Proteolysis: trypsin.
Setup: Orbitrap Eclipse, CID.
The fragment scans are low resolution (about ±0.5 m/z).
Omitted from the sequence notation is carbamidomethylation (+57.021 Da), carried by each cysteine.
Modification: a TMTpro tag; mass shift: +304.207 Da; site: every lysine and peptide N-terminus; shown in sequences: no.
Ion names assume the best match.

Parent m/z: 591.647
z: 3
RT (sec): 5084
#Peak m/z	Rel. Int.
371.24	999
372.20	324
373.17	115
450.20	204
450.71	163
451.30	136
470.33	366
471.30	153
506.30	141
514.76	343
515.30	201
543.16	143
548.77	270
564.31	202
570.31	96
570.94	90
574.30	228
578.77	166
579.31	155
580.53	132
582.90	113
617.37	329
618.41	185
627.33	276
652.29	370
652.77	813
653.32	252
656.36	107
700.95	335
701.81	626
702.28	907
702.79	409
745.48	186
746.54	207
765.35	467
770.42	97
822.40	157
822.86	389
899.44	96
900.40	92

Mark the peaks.
y3 = 371.24, y4 = 470.33, y5 = 617.37, y6 = 745.48, b3 = 656.36, b4 = 770.42, b5 = 899.44, b6(2+) = 514.76, b7(2+) = 578.77, b8(2+) = 652.77, b9(2+) = 702.28, y3 iso1 = 372.20, y4 iso1 = 471.30

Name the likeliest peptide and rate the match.
FGFNEEQFVPVR
Reliability: 0.99

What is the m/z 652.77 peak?
That peak, m/z 652.77, is b8(2+): the first 8 residues (FGFNEEQF), charge 2+.

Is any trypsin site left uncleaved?
No site was missed.

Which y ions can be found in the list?
y3, y4, y5 and y6.

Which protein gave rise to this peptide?
Cell division protein FtsI [Peptidoglycan synthetase] (KY5_3768, A0A291QBA4), residues 302 to 313.